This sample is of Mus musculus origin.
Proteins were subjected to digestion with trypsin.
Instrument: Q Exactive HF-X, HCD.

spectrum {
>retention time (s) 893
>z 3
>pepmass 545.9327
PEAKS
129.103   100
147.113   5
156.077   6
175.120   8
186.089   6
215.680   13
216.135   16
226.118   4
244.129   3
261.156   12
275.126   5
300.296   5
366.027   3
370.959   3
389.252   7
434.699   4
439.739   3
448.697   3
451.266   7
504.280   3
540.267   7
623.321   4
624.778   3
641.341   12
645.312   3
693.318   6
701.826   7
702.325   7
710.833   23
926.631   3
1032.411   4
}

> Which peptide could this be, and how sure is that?
1. SKGQENDHVHDKNK, secure, 99%

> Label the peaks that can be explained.
129.103: y1-H2O
147.113: y1
216.135: b2
244.129: y2-NH3
261.156: y2
389.252: y3
448.697: b8++
504.280: y4
623.321: y5-H2O
641.341: y5
701.826: y12-H2O++
702.325: y12-NH3++
710.833: y12++

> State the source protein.
Peptidyl-prolyl cis-trans isomerase G (Ppig, A2AR02), residues 723 to 736.

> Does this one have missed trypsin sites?
n = 2; after K2 and K12.

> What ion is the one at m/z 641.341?
m/z 641.341 = y5; the last 5 residues (HDKNK), charge 1+.

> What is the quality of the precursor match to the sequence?
Using the theoretical m/z of 545.9326, one obtains an error of +0.1 ppm.